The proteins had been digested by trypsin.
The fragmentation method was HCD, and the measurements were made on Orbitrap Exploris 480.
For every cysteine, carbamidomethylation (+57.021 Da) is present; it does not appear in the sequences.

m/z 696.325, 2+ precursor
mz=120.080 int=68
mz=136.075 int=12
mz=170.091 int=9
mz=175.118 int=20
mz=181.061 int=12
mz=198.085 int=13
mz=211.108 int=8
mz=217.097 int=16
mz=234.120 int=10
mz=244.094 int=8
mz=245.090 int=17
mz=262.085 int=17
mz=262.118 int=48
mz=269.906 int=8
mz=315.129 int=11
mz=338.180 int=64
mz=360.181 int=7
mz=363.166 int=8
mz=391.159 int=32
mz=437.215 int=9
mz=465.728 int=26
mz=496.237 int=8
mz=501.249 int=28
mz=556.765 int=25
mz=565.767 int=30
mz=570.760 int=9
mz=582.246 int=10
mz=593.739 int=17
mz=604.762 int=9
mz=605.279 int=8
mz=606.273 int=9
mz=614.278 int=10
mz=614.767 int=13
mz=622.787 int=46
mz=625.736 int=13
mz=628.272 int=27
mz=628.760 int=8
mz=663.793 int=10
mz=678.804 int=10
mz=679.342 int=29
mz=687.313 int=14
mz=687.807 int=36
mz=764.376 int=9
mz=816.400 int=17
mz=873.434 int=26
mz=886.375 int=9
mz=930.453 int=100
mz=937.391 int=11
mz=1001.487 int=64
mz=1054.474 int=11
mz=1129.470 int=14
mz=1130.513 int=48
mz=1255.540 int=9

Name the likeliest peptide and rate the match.
FNEAGGHNNIYR
Probability: 0.99

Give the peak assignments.
175.12 = y1 +R, 338.18 = y2 +Y, 679.34 = y5 +NNI, 816.40 = y6 +H, 873.43 = y7 +G, 437.22 = y7^2+, 930.45 = y8 +G, 465.73 = y8^2+, 1001.49 = y9 +A, 501.25 = y9^2+, 1130.51 = y10 +E, 565.77 = y10^2+, 622.79 = y11^2+ +N, 262.12 = b2 +FN, 391.16 = b3 +E, 1054.47 = b10, 556.77 = y10-18^2+, 614.28 = y11-17^2+, 245.09 = b2-17, 234.12 = a2, 363.17 = a3, 687.31 = precursor-18^2+, 687.81 = precursor-17^2+, 244.09 = NE internal, 315.13 = NEA internal, 120.08 = F immonium, 136.08 = Y immonium

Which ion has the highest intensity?
The annotation at m/z 930.453 is y8, which stands for the last 8 residues (GGHNNIYR), charge 1+.

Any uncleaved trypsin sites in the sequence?
No missed sites.

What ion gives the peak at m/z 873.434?
That peak, m/z 873.434, is y7: the last 7 residues (GHNNIYR), charge 1+.

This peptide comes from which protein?
Uncharacterized protein (CELE_T19B4.5, P91453), residues 304 to 315.